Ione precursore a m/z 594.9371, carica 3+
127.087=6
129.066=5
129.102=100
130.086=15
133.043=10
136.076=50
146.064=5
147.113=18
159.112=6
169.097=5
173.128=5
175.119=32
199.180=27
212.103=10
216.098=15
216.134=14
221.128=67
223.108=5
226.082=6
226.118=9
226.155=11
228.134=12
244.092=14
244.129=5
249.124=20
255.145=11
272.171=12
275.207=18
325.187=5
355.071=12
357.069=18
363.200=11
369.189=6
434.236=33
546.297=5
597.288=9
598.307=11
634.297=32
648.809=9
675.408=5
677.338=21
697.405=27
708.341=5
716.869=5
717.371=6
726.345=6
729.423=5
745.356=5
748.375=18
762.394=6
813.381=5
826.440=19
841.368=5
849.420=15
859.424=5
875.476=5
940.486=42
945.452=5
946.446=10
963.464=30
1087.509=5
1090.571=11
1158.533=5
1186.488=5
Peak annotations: 175.119 (y1+), 363.200 (y3+), 434.236 (y4+), 597.288 (y5+), 726.345 (y6+), 841.368 (y7+), 228.134 (b2+), 813.381 (b7+), 1186.488 (b10+), 708.341 (y6-H2O+), 136.076 (Y immonium)
Match: LNTHFAEEDEYASTR - 99%
Calculated mass: 1781.7857 Da
Precursor mass error: +2.1 ppm
Matched intensity: 18%
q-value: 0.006
Protein: Tyrosine-protein kinase (DPMN_064940, A0A9D4CD60)
Residues: 892-906
Order not fixed by the main ion series: L1-N2, T3-E7, S13-T14

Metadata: Organism of origin: Dreissena polymorpha. Proteins were subjected to digestion with trypsin. Which instrument? Q Exactive.